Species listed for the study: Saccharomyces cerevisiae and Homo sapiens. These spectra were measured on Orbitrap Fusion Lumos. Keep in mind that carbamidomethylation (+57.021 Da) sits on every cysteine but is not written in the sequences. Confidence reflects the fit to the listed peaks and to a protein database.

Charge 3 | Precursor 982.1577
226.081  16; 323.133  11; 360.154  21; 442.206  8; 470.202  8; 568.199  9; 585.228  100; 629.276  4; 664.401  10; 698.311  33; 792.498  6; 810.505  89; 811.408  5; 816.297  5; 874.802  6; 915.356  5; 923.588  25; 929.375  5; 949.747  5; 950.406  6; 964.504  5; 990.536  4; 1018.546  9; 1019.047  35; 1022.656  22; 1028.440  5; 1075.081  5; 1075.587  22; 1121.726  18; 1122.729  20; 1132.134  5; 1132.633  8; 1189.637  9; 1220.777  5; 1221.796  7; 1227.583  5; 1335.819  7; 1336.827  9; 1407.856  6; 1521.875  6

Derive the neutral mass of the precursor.
Subtract 1.00728 from the m/z and multiply the result by 3: 2943.451 Da.

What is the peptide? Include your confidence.
  [Acetyl]-S[Phospho]NPFDLLGNDVEDADVVVLPPKEIVK [0.99]

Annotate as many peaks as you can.
b2-98 226.081, b3-98 323.133, int PFD 360.154, b4-98 470.202, b5-98 585.228, int PPKEIV 664.401, b6-98 698.311, y7-18 792.498, y7 810.505, y8 923.588, y19^2 1018.546, y9 1022.656, y20^2 1075.081, y10 1121.726, y10 iso1 1122.729, y12 1335.819, y12 iso1 1336.827, y14 1521.875

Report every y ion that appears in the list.
y7, y8, y9, y10, y12, y14, y19 and y20.

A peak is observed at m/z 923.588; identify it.
m/z 923.588 is assigned as y8, that is, the last 8 residues (LPPKEIVK), charge 1+.

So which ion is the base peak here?
m/z 585.228: b5-98, the first 5 residues (SNPFD), charge 1+ after loss of phosphoric acid.

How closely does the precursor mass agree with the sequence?
Expected m/z 982.1579; deviation -0.2 ppm.